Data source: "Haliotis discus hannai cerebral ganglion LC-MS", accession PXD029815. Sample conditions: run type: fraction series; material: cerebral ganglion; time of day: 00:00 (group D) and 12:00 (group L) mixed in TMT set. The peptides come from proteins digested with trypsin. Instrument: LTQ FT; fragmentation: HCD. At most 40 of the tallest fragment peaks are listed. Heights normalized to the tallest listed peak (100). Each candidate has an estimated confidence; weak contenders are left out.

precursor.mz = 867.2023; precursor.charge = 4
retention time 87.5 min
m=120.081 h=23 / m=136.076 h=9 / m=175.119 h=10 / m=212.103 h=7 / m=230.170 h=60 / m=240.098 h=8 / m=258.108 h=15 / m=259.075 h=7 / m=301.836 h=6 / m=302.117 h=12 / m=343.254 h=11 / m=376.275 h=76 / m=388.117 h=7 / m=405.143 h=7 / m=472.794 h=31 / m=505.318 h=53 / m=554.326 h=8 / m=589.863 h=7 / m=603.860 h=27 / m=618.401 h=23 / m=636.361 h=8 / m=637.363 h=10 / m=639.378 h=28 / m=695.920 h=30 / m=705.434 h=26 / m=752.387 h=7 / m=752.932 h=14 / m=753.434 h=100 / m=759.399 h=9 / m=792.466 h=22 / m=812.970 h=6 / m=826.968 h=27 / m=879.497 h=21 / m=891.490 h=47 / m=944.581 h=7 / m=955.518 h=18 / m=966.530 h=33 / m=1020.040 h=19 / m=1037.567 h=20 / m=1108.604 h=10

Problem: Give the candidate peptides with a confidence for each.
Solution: (tmt)-EK(tmt)LDYVALDFEQEM(ox)ATAASSSSLEK(tmt)
Reliability: confident

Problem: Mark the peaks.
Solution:
Imm-F 120.081
Imm-Y 136.076
cleaved tag 230.170
int(EQ-18) 240.098
int(EQ) 258.108
y1 376.275
int(QEM(ox)) 405.143
b4^2+ 472.794
y2 505.318
b5^2+ 554.326
b6^2+ 603.860
y3 618.401
b7^2+ 639.378
b8^2+ 695.920
y4 705.434
b9^2+ 753.434
y5 792.466
b10^2+ 826.968
y6 879.497
b11^2+ 891.490
b4 944.581
b12^2+ 955.518
y7 966.530
b13^2+ 1020.040
y8 1037.567
y9 1108.604

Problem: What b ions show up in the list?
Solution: b4, b5, b6, b7, b8, b9, b10, b11, b12 and b13.